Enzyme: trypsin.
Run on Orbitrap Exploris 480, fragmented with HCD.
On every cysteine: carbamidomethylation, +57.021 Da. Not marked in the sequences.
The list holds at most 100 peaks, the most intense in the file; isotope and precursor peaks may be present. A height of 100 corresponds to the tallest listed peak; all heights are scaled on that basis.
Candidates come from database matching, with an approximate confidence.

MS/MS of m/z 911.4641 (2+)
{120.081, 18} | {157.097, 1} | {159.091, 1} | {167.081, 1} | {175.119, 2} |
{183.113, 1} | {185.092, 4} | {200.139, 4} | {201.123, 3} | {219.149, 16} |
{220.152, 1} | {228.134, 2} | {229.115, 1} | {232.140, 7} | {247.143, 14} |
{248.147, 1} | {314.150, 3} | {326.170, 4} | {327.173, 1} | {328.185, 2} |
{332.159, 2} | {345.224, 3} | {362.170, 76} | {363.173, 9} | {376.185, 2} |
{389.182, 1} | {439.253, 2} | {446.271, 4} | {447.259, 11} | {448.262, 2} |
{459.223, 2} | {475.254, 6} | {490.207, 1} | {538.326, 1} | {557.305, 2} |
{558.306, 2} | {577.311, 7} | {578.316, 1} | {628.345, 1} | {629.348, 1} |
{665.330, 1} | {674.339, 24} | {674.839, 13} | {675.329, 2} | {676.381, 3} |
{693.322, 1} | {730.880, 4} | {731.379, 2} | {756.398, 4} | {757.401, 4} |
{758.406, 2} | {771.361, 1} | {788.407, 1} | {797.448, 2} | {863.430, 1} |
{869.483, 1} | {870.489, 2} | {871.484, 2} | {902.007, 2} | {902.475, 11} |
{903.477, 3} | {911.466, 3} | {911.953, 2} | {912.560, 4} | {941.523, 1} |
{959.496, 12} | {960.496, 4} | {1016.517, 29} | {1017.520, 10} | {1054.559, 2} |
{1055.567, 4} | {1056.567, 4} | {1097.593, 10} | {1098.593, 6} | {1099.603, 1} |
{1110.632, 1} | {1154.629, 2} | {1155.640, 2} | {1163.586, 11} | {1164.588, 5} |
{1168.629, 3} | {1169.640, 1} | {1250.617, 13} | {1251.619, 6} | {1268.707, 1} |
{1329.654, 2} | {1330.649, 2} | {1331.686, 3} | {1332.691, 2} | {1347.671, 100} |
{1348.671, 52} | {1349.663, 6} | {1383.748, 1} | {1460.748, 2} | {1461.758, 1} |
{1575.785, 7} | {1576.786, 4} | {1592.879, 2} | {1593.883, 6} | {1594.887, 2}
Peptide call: FVDLPSFGGPEVMTIGR - almost certain
Modifications: none | Mass error: +0.3 ppm | Matched intensity: 82% | Backbone bonds with an ion: 14 of 16 | Observed mass: 1820.914 Da | Order taken from the database: F1-V2, P10-E11
Ions assigned: 1347.671 (y13), 362.170 (b3), 1348.671 (y13 M+1), 1016.517 (y10), 674.339 (y13^2+), 120.081 (imm. F), 219.149 (a2), 247.143 (b2), 1250.617 (y12), 674.839 (y13^2+ M+1), 959.496 (y9), 902.475 (y8), 447.259 (a4), 1163.586 (y11), 1017.520 (y10 M+1), 363.173 (b3 M+1), 232.140 (y2), 1575.785 (y15), 577.311 (y5), 475.254 (b4), 1251.619 (y12 M+1), 1349.663 (y13 M+2), 1164.588 (y11 M+1), 1576.786 (y15 M+1), 446.271 (y4), 185.092 (internal-PS), 326.170 (internal-DLP), 730.880 (y14^2+), 960.496 (y9 M+1), 345.224 (y3), 903.477 (y8 M+1), 911.466 (precursor^2+), 676.381 (y6), 314.150 (internal-PSF-H2O), 1329.654 (y13-H2O), 731.379 (y14^2+ M+1), 328.185 (internal-VDL), 1460.748 (y14), 448.262 (a4 M+1), 1330.649 (y13-H2O M+1), 175.119 (y1), 332.159 (internal-PSF), 157.097 (internal-PS-CO), 389.182 (internal-PSFG), 167.081 (internal-PS-H2O), 327.173 (internal-DLP M+1), 1461.758 (y14 M+1), 578.316 (y5 M+1), 665.330 (y13-H2O^2+), 863.430 (b8), 248.147 (b2 M+1), 220.152 (a2 M+1)
Probably mixed in: QVPLDLVNAIGAAPDIGR, 2+, precursor 910.01. Ions: 228.134 (b2), 557.305 (y5), 628.345 (y6), 756.398 (y8), 869.483 (y9), 1054.559 (y11)